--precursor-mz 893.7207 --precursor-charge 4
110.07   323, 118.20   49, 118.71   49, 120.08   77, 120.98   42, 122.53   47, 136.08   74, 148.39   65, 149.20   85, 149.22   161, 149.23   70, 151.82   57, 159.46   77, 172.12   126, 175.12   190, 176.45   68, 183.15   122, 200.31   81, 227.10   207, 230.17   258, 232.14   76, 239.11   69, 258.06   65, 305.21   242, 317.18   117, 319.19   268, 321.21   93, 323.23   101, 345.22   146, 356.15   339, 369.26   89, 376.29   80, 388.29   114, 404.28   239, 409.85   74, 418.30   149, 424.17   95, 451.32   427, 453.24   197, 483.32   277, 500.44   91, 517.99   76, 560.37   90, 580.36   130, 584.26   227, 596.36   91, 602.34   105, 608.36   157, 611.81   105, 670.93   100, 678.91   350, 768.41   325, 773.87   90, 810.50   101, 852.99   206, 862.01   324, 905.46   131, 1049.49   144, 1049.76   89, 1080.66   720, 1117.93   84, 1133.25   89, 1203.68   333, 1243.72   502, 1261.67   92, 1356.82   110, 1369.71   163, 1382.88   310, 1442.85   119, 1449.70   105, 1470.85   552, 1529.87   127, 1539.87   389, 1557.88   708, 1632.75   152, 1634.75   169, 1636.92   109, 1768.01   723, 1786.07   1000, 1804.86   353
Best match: unidentified

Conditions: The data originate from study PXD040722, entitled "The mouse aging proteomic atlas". Sample origin: Mus musculus. Recorded for this sample: strain: C57BL/6J; genotype: wild type; mixed in run: ages 6, 15, 24 and 30 months. Proteins were digested with trypsin. Analysis was carried out on Orbitrap Fusion Lumos.